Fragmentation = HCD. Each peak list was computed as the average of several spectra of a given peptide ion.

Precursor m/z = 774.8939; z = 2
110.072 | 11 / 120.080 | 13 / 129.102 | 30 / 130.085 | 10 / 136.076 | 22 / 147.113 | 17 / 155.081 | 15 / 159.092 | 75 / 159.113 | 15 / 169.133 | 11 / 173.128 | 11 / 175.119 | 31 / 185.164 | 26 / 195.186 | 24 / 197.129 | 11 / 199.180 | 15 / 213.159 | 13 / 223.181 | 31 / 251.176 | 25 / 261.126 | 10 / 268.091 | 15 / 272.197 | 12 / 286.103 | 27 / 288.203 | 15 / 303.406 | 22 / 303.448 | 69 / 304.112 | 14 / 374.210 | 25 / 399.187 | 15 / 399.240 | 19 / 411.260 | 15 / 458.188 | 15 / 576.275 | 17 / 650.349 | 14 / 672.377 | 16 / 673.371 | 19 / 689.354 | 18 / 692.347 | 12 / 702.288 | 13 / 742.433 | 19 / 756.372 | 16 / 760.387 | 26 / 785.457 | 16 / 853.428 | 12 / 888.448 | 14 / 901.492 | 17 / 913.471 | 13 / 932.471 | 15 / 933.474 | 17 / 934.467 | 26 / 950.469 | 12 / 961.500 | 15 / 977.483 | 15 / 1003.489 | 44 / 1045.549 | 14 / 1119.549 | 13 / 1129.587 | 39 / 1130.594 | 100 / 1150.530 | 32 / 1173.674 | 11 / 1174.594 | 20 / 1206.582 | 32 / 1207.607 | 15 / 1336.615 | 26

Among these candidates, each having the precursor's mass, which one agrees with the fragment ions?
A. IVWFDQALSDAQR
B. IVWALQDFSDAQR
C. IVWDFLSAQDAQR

A: IVWFDQALSDAQR. Matched b and y ions: 11 for A, 7 for B and 8 for C.

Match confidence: 0.99
Fragment annotation: immonium F 120.080, immonium W 159.092, y_1 175.119, a_2 185.164, b_2 213.159, y_3 374.210, b_3 399.240, y_5 576.275, y_6 689.354, y_7 760.387, y_8 888.448, y_9 1003.489, y_10 1150.530, y_11 1336.615